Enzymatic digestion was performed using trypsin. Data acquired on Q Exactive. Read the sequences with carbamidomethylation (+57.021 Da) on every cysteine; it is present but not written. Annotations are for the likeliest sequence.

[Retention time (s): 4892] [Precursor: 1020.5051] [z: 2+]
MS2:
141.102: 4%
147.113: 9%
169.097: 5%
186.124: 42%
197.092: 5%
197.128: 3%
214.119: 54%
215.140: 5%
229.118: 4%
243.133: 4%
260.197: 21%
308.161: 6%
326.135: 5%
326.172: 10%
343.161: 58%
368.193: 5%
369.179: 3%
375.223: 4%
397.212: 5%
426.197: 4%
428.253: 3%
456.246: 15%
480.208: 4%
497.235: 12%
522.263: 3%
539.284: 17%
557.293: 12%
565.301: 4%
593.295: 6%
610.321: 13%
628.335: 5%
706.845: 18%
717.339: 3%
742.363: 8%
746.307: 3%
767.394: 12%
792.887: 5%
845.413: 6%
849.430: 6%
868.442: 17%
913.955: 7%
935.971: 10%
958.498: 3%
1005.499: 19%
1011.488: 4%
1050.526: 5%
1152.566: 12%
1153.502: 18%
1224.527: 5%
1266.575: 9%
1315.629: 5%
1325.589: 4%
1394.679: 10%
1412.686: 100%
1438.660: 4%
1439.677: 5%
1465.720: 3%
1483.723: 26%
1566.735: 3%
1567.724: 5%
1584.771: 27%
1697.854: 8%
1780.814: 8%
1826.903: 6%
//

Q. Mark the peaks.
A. y_1 +K 147.113, y_2 +L 260.197, y_3 +D 375.223, y_7 767.394, y_8 +T 868.442, y_9 +H 1005.499, y_10 +F 1152.566, y_11 +Y 1315.629, y_12 +P 1412.686, y_12^2 706.845, y_13 +A 1483.723, y_13^2 742.363, y_14 +T 1584.771, y_14^2 792.887, y_15 +L 1697.854, y_15^2 849.430, y_16 +E 1826.903, y_16^2 913.955, b_2 +NV 214.119, b_3 +E 343.161, b_4 +L 456.246, b_5 +T 557.293, b_6 +A 628.335, b_16 1780.814, y_12-18 1394.679, y_13-18 1465.720, b_2-17 197.092, b_3-17 326.135, b_5-18 539.284, b_6-18 610.321, a_2 186.124, a_4 428.253, internal AP-28 141.102, internal AP 169.097, internal LT-18 197.128, internal LT 215.140, internal VE 229.118, internal EL 243.133

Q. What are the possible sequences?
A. NVELTAPYFHTGSTFDLK (confidence 99%)

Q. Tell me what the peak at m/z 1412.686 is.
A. The peak at m/z 1412.686 comes from y_12, that is, the last 12 residues (PYFHTGSTFDLK), charge 1+.